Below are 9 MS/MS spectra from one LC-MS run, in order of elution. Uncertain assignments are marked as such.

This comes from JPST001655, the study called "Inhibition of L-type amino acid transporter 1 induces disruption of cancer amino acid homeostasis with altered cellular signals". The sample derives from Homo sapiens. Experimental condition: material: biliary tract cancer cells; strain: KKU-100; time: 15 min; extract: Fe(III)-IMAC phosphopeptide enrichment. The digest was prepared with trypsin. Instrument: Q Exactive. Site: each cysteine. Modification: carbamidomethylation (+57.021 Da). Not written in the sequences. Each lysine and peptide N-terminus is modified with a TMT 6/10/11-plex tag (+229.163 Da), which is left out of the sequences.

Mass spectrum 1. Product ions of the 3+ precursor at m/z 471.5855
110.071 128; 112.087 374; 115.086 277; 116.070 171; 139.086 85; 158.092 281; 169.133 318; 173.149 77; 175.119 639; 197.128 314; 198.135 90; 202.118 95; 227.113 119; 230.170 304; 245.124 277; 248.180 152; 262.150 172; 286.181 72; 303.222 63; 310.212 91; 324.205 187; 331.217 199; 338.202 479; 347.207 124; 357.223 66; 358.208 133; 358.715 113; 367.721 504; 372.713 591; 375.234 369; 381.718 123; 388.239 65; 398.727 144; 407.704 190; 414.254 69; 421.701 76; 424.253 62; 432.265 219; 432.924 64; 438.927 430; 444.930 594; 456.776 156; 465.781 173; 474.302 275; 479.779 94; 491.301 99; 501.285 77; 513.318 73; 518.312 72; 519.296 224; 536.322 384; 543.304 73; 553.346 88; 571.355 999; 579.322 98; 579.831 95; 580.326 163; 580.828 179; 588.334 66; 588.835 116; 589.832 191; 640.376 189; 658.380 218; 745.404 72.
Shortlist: {"TTSRS(ph)PVLSR": "almost certain"}
Theoretical neutral mass: 1411.7387 Da | Matched intensity: 57% | Precursor neutral mass: 1411.735 Da
Explained peaks:
571.355 y5
175.119 y1
372.713 b5-H3PO4++
338.202 b4++
438.927 prec-H3PO4+++
112.087 imm(R-NH3)
375.234 y3
169.133 int(PV-CO)
197.128 int(PV)
230.170 cleaved tag
158.092 y1-NH3
245.124 y2-NH3
474.302 y4
519.296 b3
432.265 b2
331.217 b1
640.376 y6-H3PO4
262.150 y2
358.208 y3-NH3
491.301 a3
310.212 int(PVL)
553.346 y5-H2O
501.285 b3-H2O
421.701 b5++
286.181 y5++
414.254 b2-H2O
357.223 y3-H2O
303.222 a1

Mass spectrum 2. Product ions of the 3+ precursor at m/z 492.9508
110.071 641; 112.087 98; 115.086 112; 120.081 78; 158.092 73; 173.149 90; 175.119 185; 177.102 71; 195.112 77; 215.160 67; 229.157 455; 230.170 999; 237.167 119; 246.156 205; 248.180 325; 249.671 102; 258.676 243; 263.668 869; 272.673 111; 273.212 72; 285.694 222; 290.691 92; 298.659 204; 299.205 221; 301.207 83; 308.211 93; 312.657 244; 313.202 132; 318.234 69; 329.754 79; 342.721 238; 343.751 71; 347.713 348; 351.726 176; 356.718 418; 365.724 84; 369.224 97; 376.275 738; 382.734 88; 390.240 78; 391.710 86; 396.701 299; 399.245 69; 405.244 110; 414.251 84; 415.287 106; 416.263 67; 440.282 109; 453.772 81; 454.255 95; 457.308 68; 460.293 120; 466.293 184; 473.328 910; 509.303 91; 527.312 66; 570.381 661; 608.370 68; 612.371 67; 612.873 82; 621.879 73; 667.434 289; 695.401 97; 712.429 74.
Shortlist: {"ARS(ph)VSPPPK": "highly likely", "ARSVS(ph)PPPK": "less likely"}
Theoretical neutral mass: 1475.8267 Da | Matched intensity: 58% | Precursor neutral mass: 1475.831 Da
Explained peaks for the first candidate:
230.170 cleaved tag
473.328 y2
263.668 b3-H3PO4++
376.275 y1
570.381 y3
229.157 b2++
356.718 b5-H3PO4++
396.701 b5-H2O++
667.434 y4
312.657 b3++
285.694 y3++
313.202 b4-H3PO4++
460.293 prec-H3PO4+++
237.167 y2++
405.244 b6-H3PO4++
440.282 b2-NH3
112.087 imm(R-NH3)
369.224 y5-NH3++
301.207 b1
453.772 b7-H3PO4++
195.112 int(PP)
712.429 b5-H3PO4
273.212 a1
457.308 b2

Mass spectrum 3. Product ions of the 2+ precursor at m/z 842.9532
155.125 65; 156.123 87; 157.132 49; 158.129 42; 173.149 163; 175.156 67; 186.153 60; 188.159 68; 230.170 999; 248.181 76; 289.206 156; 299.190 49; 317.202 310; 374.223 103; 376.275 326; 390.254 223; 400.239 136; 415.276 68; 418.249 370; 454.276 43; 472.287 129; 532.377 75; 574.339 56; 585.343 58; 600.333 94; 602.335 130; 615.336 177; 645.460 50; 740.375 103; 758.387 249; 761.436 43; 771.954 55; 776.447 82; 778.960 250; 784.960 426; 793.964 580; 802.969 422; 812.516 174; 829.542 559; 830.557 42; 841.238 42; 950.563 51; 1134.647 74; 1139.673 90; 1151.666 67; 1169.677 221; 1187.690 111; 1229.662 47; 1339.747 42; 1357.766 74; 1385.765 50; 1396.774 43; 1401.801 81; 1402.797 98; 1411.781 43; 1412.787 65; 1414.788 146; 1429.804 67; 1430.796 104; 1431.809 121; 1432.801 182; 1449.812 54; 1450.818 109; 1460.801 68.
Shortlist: {"STPSSS(ph)PSLRK": "highly likely", "STPSS(ph)SPSLRK": "less likely"}
Theoretical neutral mass: 1683.8962 Da | Matched intensity: 52% | Precursor neutral mass: 1683.892 Da
Explained peaks for the first candidate:
230.170 cleaved tag
793.964 prec-H3PO4++
829.542 y5
418.249 b2
376.275 y1
317.202 b1
758.387 b6-H3PO4
390.254 a2
1169.677 y9-H3PO4
812.516 y5-NH3
289.206 a1
400.239 b2-H2O
602.335 b4
532.377 y2
415.276 y5++
585.343 y9-H3PO4++
574.339 a4
645.460 y3
454.276 int(PSLR)

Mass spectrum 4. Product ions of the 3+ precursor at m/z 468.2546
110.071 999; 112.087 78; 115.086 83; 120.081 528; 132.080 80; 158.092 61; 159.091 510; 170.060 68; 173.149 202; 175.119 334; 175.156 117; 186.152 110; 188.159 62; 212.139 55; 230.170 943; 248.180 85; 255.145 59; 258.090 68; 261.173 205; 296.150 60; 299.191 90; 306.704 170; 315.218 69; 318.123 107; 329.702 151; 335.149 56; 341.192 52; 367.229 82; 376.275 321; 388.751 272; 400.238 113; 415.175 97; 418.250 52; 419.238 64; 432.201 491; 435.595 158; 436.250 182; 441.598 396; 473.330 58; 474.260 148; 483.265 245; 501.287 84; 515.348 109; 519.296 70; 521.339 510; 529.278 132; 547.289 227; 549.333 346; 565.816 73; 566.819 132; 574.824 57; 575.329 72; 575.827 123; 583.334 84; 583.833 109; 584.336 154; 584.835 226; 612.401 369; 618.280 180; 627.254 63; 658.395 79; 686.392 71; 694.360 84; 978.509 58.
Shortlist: {"S(ph)TEFPRK": "more likely than not", "ST(ph)EFPRK": "less likely"}
Precursor neutral mass: 1401.742 Da
Explained peaks for the first candidate:
230.170 cleaved tag
120.081 imm(F)
612.401 y3-NH3
376.275 y1
388.751 y4++
306.704 y3-NH3++
435.595 prec-H3PO4+++
529.278 b3-H3PO4
400.238 b2-H3PO4
515.348 y2-NH3
112.087 imm(R-NH3)
315.218 y3++
627.254 b3

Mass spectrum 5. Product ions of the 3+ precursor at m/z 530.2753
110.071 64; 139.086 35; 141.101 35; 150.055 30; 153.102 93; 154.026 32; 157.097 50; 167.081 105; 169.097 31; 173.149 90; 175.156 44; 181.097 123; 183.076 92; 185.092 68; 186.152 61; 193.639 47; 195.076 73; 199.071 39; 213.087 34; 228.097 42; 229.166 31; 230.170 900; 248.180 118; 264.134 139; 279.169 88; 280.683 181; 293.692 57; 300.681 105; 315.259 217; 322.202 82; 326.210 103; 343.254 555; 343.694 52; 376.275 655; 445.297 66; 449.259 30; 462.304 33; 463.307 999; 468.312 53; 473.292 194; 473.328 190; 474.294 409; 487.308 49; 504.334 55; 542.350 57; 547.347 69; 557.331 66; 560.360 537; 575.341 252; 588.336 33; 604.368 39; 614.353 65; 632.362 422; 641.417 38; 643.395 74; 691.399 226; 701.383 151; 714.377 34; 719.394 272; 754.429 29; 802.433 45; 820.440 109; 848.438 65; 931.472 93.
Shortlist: {"LMTGSET(ph)PSK": "almost certain"}
Theoretical neutral mass: 1587.7985 Da | Matched intensity: 74% | Precursor neutral mass: 1587.804 Da
Explained peaks:
463.307 y2
230.170 cleaved tag
376.275 y1
343.254 b1
560.360 y3
632.362 b4
474.294 b2
719.394 b5
575.341 b3
691.399 a5
315.259 a1
280.683 y3++
701.383 b5-H2O
820.440 a6
167.081 int(PS-H2O)
931.472 b7-H3PO4
322.202 y4-H3PO4++
643.395 y4-H3PO4
547.347 a3
185.092 int(PS)
445.297 y2-H2O
557.331 b3-H2O
614.353 b4-H2O
848.438 b6
542.350 y3-H2O
157.097 int(PS-CO)
604.368 a4

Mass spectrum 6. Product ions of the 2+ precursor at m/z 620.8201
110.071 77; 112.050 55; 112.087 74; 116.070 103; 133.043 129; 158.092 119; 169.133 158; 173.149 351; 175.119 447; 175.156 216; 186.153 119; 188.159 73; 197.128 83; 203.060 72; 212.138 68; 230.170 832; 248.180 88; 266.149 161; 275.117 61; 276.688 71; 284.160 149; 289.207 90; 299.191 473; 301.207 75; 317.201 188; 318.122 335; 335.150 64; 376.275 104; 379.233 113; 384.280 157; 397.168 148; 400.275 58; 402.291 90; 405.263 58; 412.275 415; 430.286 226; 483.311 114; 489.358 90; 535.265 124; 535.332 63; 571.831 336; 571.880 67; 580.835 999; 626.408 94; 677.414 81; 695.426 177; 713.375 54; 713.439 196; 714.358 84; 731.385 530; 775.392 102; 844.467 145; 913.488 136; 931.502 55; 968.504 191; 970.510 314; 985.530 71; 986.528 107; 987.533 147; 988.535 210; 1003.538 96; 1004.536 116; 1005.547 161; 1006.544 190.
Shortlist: {"S(ph)LPVSICR": "almost certain"}
Theoretical neutral mass: 1239.6250 Da | Matched intensity: 40% | Precursor neutral mass: 1239.626 Da
Explained peaks:
230.170 cleaved tag
731.385 y6
175.119 y1
412.275 b2-H3PO4
571.831 prec-H3PO4++
318.122 y2-NH3
695.426 b5-H3PO4
266.149 int(PVS-H2O)
284.160 int(PVS)
397.168 b1
844.467 y7
133.043 imm(C(cam))
535.265 y4
158.092 y1-NH3
775.392 b5-H2O
714.358 y6-NH3
112.087 imm(R-NH3)
335.150 y2
713.375 y6-H2O

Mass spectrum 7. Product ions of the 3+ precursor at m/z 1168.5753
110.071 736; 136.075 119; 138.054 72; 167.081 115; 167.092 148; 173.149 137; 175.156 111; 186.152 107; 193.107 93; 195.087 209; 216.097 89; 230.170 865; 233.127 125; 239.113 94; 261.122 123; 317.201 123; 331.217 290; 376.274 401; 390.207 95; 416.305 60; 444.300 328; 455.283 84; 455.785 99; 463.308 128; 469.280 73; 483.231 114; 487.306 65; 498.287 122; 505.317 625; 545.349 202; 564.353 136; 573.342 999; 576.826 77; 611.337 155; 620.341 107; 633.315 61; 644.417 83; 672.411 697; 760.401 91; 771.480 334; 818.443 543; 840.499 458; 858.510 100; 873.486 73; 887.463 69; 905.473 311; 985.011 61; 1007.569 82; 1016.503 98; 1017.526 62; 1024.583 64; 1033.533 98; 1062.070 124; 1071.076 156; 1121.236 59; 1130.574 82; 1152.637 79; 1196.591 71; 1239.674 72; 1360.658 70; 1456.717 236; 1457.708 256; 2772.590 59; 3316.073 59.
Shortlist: {"TLEVVS(ph)PSQSVTGSAGHTPYYQSPTDEK": "about even", "TLEVVSPS(ph)QSVTGSAGHTPYYQSPTDEK": "less likely"}
Precursor neutral mass: 3502.704 Da
Explained peaks for the first candidate:
573.342 b3
230.170 cleaved tag
110.071 imm(H)
672.411 b4
505.317 y2
818.443 y5
840.499 b6-H3PO4
376.274 y1
771.480 b5
444.300 b2
905.473 y6
331.217 b1
1457.708 y10 M+1
1456.717 y10
195.087 int(GH)
545.349 a3
167.092 int(GH-CO)
233.127 int(PY-CO)
261.122 int(PY)
136.075 imm(Y)
620.341 y3
1016.503 y7-NH3
1033.533 y7
239.113 int(HT)
216.097 int(SQ)
644.417 a4
1152.637 b9-H3PO4
1239.674 b10-H3PO4
1196.591 y8
887.463 y6-H2O
487.306 y2-H2O
1024.583 b8-H3PO4
1017.526 b7-H2O
416.305 a2

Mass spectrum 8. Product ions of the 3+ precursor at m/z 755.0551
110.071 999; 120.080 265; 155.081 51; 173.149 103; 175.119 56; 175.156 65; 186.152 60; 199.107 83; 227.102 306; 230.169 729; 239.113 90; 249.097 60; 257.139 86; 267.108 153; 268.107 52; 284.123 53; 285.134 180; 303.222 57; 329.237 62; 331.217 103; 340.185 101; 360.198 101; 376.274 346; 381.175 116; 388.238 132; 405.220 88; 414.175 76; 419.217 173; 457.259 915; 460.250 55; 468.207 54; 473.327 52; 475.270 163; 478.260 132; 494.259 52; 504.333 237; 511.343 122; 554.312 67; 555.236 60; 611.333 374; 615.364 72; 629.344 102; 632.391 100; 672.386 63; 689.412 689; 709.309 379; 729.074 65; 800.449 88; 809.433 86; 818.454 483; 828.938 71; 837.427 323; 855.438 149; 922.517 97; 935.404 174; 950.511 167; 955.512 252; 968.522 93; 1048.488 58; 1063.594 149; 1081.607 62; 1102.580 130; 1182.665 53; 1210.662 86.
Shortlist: {"TGS(ph)PGPELLFHEGQQK": "almost certain"}
Theoretical neutral mass: 2262.1451 Da | Matched intensity: 82% | Precursor neutral mass: 2262.143 Da
Explained peaks:
110.071 imm(H)
457.259 b3-H3PO4
230.169 cleaved tag
689.412 y4
818.454 y5
709.309 b5
611.333 b5-H3PO4
376.274 y1
837.427 b7-H3PO4
227.102 int(PE)
120.080 imm(F)
955.512 y6
504.333 y2
285.134 int(FH)
935.404 b7
950.511 b8-H3PO4
267.108 int(HE)
1063.594 b9-H3PO4
478.260 y6++
388.238 b2
1102.580 y7
381.175 int(PGPE)
331.217 b1
340.185 int(PEL)
632.391 y3
239.113 int(HE-CO)
800.449 y5-H2O
1210.662 b10-H3PO4
257.139 int(FH-CO)
199.107 int(PE-CO)
414.175 int(FHE)
615.364 y3-NH3
554.312 b4-H3PO4
672.386 y4-NH3
555.236 b3
249.097 int(HE-H2O)
1048.488 b8
303.222 a1
284.123 int(GPE)
494.259 int(PGPEL)
155.081 int(PG)

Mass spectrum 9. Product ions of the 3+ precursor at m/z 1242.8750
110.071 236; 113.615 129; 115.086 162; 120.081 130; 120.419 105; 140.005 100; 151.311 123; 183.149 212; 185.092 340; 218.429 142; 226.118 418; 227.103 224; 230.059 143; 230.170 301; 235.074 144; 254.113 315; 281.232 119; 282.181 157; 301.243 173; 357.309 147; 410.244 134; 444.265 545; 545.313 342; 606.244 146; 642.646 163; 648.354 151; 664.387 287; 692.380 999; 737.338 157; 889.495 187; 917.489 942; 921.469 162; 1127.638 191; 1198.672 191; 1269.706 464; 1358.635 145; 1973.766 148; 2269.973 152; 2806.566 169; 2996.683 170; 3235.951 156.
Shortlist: {"VDTFPQPLAAPQCHTLLAPEM(ox)EDNEM(ox)SCS(ph)P": "more likely than not", "VDTFPQPLAAPQCHTLLAPEM(ox)EDNEM(ox)S(ph)CSP": "less likely", "VDTFPQPLAAPQCHT(ph)LLAPEM(ox)EDNEM(ox)SCSP": "less likely"}
Precursor neutral mass: 3725.603 Da
Explained peaks for the first candidate:
692.380 b4
917.489 b6
444.265 b2
1269.706 b10
226.118 int(PQ)
545.313 b3
185.092 y2-H3PO4
230.170 cleaved tag
664.387 a4
110.071 imm(H)
227.103 int(PE)
1127.638 b8
1198.672 b9
889.495 a6
301.243 a1
737.338 int(PQCHTL)
282.181 int(PLA)
235.074 int(M(ox)S)
120.081 imm(F)